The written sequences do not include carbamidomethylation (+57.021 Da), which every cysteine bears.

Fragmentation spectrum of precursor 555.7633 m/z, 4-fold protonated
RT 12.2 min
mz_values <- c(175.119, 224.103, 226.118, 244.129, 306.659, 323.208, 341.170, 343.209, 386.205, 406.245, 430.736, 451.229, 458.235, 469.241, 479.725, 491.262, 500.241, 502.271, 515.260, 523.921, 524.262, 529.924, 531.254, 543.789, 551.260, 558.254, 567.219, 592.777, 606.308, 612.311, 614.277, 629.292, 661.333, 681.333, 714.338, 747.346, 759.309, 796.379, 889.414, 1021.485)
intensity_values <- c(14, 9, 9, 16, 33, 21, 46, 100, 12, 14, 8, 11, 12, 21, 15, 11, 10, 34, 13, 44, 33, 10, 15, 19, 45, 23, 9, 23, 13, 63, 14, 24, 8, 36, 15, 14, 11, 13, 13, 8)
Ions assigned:
606.31  y6
1021.49  y11
796.38  y16 2+
531.25  y16 3+
558.25  b6
629.29  b7
244.13  y5-H2O 2+
551.26  prec-H2O 4+
Best candidate: KGEGDAAPSEEKAGSAETESAAK, 60%
Neutral mass: 2219.024 Da

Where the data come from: This one is from Mus musculus. Experimental condition: strain: C57; material: sensorimotor cortex homogenate; treatment: alpha-synuclein preformed fibrils; time: 3 months post-injection; extract: phosphopeptide enrichment (PolyMAC). Digested with trypsin. The spectra come from Orbitrap Fusion Lumos, and fragmentation was by HCD.